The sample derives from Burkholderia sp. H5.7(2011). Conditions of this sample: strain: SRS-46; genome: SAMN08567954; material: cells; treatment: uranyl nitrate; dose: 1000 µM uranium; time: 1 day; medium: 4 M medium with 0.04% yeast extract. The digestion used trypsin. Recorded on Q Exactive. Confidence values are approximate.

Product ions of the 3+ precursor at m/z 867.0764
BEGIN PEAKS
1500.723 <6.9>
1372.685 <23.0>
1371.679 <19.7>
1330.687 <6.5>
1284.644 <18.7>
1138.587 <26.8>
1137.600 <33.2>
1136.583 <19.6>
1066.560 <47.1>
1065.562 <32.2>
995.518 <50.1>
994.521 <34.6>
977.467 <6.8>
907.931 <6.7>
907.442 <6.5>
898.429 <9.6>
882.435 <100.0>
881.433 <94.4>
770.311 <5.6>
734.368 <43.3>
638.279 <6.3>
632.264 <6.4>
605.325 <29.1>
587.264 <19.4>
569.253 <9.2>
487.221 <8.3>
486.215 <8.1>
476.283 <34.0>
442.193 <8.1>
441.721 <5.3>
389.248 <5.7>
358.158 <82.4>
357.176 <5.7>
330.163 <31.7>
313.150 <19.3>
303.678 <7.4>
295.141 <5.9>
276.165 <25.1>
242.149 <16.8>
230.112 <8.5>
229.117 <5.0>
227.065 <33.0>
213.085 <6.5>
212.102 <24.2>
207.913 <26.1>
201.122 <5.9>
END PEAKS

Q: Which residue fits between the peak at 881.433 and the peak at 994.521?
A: Spacing 113.088 -> leucine or isoleucine (L/I), residue mass 113.084.

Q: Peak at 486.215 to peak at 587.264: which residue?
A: They sit 101.049 apart, and that matches threonine (T) (residue mass 101.048).

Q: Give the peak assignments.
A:
m/z 201.122: internal-SL
m/z 212.102: internal-NP
m/z 227.065: b2-H2O
m/z 229.117: internal-DL
m/z 230.112: internal-QT
m/z 242.149: internal-LQ
m/z 276.165: y2
m/z 295.141: internal-PNT-H2O
m/z 313.150: internal-PNT
m/z 330.163: a3
m/z 357.176: internal-DLQ
m/z 358.158: b3
m/z 389.248: y3
m/z 442.193: internal-PNTE
m/z 476.283: y4
m/z 486.215: b4
m/z 569.253: b5-H2O
m/z 587.264: b5
m/z 605.325: y5
m/z 734.368: y6
m/z 881.433: y7
m/z 882.435: y7 M+1
m/z 994.521: y8
m/z 1065.562: y9
m/z 1136.583: y10

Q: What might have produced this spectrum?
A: (+42.01)-SDLQTSNPNTESFAALFEESLTR [0.99]

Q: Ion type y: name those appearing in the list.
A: y2, y3, y4, y5, y6, y7, y8, y9 and y10.